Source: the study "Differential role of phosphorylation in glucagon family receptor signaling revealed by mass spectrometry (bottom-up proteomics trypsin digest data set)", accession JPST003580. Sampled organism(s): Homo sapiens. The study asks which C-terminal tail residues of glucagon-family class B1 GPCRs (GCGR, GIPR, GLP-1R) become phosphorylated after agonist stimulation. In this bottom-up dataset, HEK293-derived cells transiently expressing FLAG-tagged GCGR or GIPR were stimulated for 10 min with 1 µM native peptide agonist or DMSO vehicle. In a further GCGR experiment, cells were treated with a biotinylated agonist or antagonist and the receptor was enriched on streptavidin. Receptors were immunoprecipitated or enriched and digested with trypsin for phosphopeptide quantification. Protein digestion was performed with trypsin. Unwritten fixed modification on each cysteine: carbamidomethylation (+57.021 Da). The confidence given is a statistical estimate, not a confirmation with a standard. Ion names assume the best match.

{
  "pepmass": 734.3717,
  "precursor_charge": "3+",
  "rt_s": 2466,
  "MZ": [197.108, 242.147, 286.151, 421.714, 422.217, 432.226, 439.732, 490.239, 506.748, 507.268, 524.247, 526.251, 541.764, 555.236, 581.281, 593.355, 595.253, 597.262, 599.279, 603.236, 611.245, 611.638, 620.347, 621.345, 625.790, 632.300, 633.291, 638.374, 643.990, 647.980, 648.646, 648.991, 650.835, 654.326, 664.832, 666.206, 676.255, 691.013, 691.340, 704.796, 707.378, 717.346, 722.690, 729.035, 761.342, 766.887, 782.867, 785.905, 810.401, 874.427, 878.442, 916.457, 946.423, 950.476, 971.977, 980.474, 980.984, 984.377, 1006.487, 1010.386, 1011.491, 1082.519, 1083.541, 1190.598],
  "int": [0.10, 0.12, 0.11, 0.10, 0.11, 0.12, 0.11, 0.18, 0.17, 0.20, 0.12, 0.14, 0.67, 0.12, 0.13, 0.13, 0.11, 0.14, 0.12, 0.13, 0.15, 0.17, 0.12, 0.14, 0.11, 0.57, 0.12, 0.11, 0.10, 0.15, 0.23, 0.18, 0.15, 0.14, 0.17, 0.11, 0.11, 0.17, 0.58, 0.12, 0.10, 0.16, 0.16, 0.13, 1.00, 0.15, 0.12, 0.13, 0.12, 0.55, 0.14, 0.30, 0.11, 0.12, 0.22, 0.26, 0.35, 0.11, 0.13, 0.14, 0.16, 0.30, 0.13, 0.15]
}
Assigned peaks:
y4	432.23
y6	632.30
y7	761.34
y8	874.43
y9	1011.49
y10	1082.52
y10++	541.76
y16++	916.46
y17++	980.47
b2	242.15
b4	507.27
b5	620.35
b10	1190.60
y3-NH3	286.15
y12-NH3++	654.33
y14-NH3++	782.87
y17-NH3++	971.98
b4-NH3	490.24
y17++ isotope	980.98
Suggested sequence: LQQHIQELEAHLEAEEGAR (98%)
Formula: C93H149N29O33
Matched intensity: 47%
Bond coverage: 10 of 18
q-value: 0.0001
Species: Homo sapiens
Order taken from the database: L1-Q2, Q6-E9, A14-E15, E16-R19